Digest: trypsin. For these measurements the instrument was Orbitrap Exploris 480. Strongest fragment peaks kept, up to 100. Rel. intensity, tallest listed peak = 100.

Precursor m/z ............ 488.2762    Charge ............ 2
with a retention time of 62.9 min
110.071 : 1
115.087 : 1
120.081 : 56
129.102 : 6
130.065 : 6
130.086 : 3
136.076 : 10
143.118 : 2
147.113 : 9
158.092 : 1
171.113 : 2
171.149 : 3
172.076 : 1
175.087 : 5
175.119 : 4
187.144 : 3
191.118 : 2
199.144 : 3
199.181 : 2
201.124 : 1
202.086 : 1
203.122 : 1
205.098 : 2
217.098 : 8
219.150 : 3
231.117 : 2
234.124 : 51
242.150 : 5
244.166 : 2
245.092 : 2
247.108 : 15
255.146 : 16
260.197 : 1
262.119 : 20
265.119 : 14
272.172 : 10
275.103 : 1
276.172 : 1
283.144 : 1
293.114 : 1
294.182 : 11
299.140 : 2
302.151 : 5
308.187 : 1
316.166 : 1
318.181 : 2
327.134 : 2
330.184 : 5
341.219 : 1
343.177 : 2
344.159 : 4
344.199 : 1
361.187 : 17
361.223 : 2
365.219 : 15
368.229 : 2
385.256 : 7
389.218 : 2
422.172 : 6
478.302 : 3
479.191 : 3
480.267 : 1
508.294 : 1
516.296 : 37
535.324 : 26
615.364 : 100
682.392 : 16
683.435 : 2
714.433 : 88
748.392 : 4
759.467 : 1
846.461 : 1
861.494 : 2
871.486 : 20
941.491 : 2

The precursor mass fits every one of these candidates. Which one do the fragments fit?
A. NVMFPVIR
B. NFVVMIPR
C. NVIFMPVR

Select B (NFVVMIPR). A count of matched b and y ions gives 2 for A, 10 for B and 2 for C.

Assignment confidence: near certain, 99%
Peak identities: y(1)+ = 175.119; y(2)+ = 272.172; y(3)+ = 385.256; y(4)+ = 516.296; y(5)+ = 615.364; y(5)++ = 308.187; y(6)+ = 714.433; y(7)+ = 861.494; b(2)+ = 262.119; b(3)+ = 361.187; y(1)-NH3+ = 158.092; y(2)-NH3+ = 255.146; y(3)-NH3+ = 368.229; b(2)-NH3+ = 245.092; b(3)-H2O+ = 343.177; b(3)-NH3+ = 344.159; a(2)+ = 234.124; int VV-CO = 171.149; int VV = 199.144; int VM-CO = 203.122; int VM = 231.117; int VVM = 330.184; int VMI = 344.199; immonium F = 120.081